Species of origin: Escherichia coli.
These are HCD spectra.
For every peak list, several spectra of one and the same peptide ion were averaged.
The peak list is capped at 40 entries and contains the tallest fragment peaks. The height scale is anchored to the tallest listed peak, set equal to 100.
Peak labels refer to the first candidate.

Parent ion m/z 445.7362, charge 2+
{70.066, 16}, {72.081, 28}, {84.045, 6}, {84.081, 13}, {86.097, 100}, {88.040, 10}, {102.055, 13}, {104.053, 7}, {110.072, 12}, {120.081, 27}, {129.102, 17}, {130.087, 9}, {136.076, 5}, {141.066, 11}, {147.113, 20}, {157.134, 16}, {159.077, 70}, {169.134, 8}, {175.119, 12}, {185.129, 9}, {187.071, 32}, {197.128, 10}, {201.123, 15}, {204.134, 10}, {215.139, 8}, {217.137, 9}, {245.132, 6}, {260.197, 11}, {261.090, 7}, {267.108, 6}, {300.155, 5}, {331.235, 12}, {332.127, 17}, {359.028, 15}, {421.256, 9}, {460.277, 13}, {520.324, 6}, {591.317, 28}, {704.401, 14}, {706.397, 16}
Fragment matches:
| m/z | ion |
|---|---|
| 147.113 | y1 |
| 260.197 | y2 |
| 331.235 | y3 |
| 460.277 | y4 |
| 591.317 | y5 |
| 704.401 | y6 |
| 187.071 | b2 |
| 300.155 | b3 |
| 129.102 | y1-H2O |
| 130.087 | y1-NH3 |
| 88.040 | a1 |
| 159.077 | a2 |
| 157.134 | internal AL-CO |
| 185.129 | internal AL |
| 217.137 | internal LM-CO |
| 245.132 | internal LM |
| 261.090 | internal ME |
| 332.127 | internal MEA |
| 84.045 | immonium E-H2O |
| 84.081 | immonium K-NH3 |
| 86.097 | immonium L/I |
| 102.055 | immonium E |
| 104.053 | immonium M |
Best hit: DALMEALK
Conf.: 0.99
Modifications: none
Elemental formula: C38H67N9O13S
Matched intensity: 68%
Bonds covered: 6 of 7
Source protein: UDP-4-amino-4-deoxy-L-arabinose--oxoglutarate aminotransferase (arnB, P77690)
Residues whose order the peaks leave open: D1-A2